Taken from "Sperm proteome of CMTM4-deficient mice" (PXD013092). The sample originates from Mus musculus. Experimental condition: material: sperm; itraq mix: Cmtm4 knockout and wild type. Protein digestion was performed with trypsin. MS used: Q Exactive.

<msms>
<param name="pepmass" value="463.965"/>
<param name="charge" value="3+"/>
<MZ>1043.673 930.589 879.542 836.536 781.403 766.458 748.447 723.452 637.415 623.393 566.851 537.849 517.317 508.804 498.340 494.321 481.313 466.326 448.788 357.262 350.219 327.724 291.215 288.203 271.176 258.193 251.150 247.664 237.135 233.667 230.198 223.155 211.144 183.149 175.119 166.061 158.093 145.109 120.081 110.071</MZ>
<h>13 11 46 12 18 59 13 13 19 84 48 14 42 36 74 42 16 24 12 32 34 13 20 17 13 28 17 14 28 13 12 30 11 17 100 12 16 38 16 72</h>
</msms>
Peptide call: (itraq4)-LVHIERPILR
Certainty: 0.99
Modified residues: an iTRAQ 4-plex tag on the N-terminus
Elemental formula: C61[13C]3H112N19[15N]O14
Bonds covered: 7 of 9
Measured neutral mass: 1388.873 Da
Order taken from the database: I4-E5, P7-I8
Fragment ions:
110.071  Imm-H
145.109  whole tag
158.093  y(1)-NH3
175.119  y(1)
183.149  internal PI-CO
211.144  internal PI
223.155  internal HI-CO
230.198  a(1)
237.135  internal VH
247.664  b(3) 2+
251.150  internal HI
258.193  b(1)
271.176  y(2)-NH3
288.203  y(2)
327.724  y(5) 2+
350.219  internal VHI
357.262  b(2)
448.788  y(7) 2+
466.326  a(3)
481.313  y(4)-NH3
494.321  b(3)
498.340  y(4)
508.804  y(8)-NH3 2+
517.317  y(8) 2+
566.851  y(9) 2+
637.415  y(5)-NH3
766.458  y(6)-NH3
879.542  y(7)-NH3